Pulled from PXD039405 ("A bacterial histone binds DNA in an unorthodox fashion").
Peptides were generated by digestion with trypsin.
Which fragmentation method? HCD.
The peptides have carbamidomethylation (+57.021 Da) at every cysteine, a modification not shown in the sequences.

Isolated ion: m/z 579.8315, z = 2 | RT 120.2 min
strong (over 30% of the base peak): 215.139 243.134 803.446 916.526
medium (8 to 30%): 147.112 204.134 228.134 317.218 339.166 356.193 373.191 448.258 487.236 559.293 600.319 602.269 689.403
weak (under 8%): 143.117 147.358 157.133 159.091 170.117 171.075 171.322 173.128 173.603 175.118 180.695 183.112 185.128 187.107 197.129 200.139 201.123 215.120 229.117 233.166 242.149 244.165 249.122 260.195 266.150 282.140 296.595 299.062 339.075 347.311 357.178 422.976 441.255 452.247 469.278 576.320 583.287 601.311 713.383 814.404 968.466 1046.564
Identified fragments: 147.112: y1 +K | 204.134: y2 +G | 317.218: y3 +L | 448.258: y4 +M | 576.320: y5 +Q | 689.403: y6 +L | 803.446: y7 +N | 916.526: y8 +I | 243.134: b2 +LE | 187.107: y2-17 | 559.293: y5-17 | 452.247: b4-18 | 215.139: a2 | 200.139: internal-IN-28 | 228.134: internal-IN | 242.149: internal-LQ | 339.166: internal-EIN-18 | 356.193: internal-NLQ | 357.178: internal-EIN | 373.191: internal-LQM | 469.278: internal-INLQ | 487.236: internal-NLQM
Top hit: LEINLQMLGK
Estimated probability: 99%
Mods: none
Theoretical neutral mass: 1157.6478 Da
Error: +0.5 ppm
Intensity explained: 74%
From protein: Flagellar protein FliL (B9G79_13255, A0A1Z3NAJ5)
Position in protein: 91-100
Residues whose order the peaks leave open: L1-E2